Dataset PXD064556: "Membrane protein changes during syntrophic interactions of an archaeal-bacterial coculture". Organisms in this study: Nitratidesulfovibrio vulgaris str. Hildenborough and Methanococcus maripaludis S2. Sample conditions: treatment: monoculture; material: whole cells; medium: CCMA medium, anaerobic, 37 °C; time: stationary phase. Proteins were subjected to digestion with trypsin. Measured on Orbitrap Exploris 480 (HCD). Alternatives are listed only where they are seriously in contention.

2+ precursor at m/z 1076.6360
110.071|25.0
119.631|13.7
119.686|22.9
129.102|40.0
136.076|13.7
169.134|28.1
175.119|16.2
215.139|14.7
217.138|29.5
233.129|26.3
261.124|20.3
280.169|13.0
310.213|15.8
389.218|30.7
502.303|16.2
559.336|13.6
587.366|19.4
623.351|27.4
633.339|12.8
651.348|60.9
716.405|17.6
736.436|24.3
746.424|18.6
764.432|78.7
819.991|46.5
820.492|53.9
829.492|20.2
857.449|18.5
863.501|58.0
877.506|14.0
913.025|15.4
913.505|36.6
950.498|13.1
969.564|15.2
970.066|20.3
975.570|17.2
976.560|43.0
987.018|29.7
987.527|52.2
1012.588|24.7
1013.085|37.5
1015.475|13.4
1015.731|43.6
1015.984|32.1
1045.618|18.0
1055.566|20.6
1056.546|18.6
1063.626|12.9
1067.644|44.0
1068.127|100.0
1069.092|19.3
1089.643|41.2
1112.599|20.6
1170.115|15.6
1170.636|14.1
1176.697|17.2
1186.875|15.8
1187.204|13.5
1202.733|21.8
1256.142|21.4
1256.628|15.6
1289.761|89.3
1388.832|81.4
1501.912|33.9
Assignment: LTIADHLVSLLFIERLNGK
Match confidence: 99%
Mods: none
Monoisotopic mass: 2151.2416 Da
Mass error: +7.4 ppm
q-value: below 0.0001
From protein: Flagella accessory protein E (flaE, Q6LWN8)
Location: 90-108
Neutral mass: 2151.257 Da
Order not fixed by the main ion series: L1-T2, R15-K19
Labelled peaks:
110.071: immonium H
129.102: y1-H2O+
215.139: b2+
310.213: b3-H2O+
587.366: y5+
623.351: a6+
633.339: b6-H2O+
651.348: b6+
716.405: y6+
736.436: a7+
746.424: b7-H2O+
764.432: b7+
819.991: y14++
820.492: y14++ isotope
829.492: y7+
863.501: b8+
877.506: y15++
913.025: y16++
969.564: y17++
970.066: y17++ isotope
976.560: y8+
1063.626: b10+
1068.127: prec-NH3++
1089.643: y9+
1176.697: b11+
1202.733: y10+
1289.761: y11+
1388.832: y12+
1501.912: y13+